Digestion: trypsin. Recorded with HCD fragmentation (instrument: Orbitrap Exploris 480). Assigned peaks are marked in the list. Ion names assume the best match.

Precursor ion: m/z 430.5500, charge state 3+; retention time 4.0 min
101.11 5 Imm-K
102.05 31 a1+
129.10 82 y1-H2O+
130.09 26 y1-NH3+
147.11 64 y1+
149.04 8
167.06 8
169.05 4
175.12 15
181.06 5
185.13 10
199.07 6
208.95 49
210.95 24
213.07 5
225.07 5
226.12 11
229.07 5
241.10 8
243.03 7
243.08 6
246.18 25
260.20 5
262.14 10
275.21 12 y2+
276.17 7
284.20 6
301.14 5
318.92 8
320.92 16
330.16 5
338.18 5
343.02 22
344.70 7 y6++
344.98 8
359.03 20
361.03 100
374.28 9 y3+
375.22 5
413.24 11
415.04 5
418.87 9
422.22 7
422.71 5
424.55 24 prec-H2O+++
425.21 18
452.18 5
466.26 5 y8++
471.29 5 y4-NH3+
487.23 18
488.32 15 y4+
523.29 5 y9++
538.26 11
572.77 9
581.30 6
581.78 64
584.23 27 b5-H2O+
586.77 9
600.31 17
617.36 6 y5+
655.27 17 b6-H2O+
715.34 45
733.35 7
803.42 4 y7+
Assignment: EDNKDAENVKK
P(correct): 0.99
Molecular formula: C52H88N16O22 | Calculated mass: 1288.6259 Da | Precursor mass error: +1.8 ppm | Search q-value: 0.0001 | Observed mass: 1288.628 Da | Residues the ladder does not order: E1-D2